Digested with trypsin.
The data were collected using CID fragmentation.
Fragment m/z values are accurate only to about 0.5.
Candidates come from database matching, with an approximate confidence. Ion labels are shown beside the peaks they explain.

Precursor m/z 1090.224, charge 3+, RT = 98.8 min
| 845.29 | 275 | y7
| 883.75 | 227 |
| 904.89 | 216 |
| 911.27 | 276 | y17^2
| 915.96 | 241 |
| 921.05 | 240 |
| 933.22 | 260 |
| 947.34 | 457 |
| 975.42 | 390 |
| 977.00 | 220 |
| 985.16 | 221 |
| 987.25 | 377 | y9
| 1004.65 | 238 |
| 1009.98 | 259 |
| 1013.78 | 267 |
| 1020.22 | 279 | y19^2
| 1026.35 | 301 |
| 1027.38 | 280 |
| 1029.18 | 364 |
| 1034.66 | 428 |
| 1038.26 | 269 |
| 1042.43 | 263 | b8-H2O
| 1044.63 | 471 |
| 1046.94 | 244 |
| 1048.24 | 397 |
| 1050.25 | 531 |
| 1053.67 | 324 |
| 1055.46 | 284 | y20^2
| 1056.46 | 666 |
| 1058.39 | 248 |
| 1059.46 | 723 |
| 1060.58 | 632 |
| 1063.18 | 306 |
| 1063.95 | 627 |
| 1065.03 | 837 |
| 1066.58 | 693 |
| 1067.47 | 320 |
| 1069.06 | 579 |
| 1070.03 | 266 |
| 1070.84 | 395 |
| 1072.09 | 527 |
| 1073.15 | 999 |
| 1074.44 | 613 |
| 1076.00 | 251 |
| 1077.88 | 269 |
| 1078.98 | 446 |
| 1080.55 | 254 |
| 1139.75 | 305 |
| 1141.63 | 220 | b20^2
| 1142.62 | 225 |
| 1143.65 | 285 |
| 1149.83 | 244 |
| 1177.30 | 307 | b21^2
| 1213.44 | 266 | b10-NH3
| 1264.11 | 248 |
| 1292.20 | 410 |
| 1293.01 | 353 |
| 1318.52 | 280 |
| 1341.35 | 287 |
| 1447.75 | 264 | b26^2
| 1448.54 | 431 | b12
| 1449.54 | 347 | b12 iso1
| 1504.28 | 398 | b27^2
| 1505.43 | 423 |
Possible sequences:
- (+57.02)-LELAQYREVAAFAQFGSDLDAATQQLLSR, very weak
Precursor neutral mass: 3267.650 Da